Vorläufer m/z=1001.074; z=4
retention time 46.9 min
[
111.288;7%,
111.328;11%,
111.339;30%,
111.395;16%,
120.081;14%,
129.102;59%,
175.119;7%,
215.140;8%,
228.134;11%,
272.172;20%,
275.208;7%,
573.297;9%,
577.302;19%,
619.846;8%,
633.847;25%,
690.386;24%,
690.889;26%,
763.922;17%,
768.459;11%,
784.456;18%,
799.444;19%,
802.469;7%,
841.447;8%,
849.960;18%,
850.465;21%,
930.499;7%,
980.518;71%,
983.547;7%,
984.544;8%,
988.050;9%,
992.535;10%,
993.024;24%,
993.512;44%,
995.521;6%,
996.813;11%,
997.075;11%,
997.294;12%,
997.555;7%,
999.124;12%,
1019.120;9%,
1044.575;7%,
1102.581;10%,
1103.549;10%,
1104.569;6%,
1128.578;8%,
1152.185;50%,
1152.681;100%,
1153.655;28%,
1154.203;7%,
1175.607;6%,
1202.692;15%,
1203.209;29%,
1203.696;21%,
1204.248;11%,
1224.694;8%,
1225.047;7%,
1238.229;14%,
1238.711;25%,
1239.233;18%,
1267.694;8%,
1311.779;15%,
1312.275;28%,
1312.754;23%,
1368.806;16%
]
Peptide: SDKPGRVAVNEILFATPAVAAIIREGATQKIPDVIVGGK
Est. probability: 0.60
Assigned peaks: {"imm F": 120.081, "y1-H2O": 129.102, "b11²⁺": 577.302, "b12²⁺": 633.847, "b13²⁺": 690.386, "b13²⁺+i": 690.889, "b14²⁺": 763.922, "y23³⁺": 768.459, "y8": 784.456, "b15²⁺": 799.444, "b16-NH3²⁺": 841.447, "b16²⁺": 849.960, "b16²⁺+i": 850.465, "b19²⁺": 983.547, "precursor-NH3⁴⁺": 996.813, "y23²⁺": 1152.185, "y23²⁺+i": 1152.681, "y24²⁺": 1202.692, "y25²⁺": 1238.229}

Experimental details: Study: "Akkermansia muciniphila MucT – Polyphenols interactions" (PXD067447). Source organism: Akkermansia muciniphila ATCC BAA-835. Sample conditions: strain: MucT (ATCC BAA-835); material: cells; medium: basal medium; treatment: vehicle control; time: 21 h. Peptides were produced with trypsin as the protease. Measured on Orbitrap Exploris 480 (HCD).